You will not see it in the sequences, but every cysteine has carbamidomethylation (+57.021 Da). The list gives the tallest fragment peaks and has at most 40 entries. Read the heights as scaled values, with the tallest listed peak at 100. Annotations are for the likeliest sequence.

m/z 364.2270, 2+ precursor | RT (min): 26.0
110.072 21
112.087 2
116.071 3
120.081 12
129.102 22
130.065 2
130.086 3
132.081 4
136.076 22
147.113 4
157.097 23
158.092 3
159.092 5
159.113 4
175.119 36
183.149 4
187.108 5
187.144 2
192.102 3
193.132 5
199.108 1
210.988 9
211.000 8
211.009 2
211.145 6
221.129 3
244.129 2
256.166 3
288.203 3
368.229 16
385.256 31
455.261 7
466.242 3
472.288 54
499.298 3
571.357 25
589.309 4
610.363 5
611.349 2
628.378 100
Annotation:
112.09  imm. R-NH3
129.10  a2
157.10  b2
158.09  y1-NH3
159.11  int. VS-CO
175.12  y1
183.15  int. PL-CO
187.11  int. VS
211.15  int. PL
244.13  int. GVS
256.17  b3
288.20  y2
368.23  y3-NH3
385.26  y3
455.26  y4-NH3
472.29  y4
571.36  y5
610.36  y6-H2O
611.35  y6-NH3
628.38  y6
Assignment: VGVSPLR
Certainty: 0.99
Modified residues: none; Calculated mass: 726.4388 Da; Precursor neutral mass: 726.439 Da; Order taken from the database: none

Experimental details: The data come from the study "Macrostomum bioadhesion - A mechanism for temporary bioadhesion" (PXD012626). Origin (species): Macrostomum lignano. The sample: strain: DV1; material: tail tissue; extract: deglycosylated. The enzyme used for digestion was trypsin. Fragment spectra were generated by HCD and measured on Q Exactive.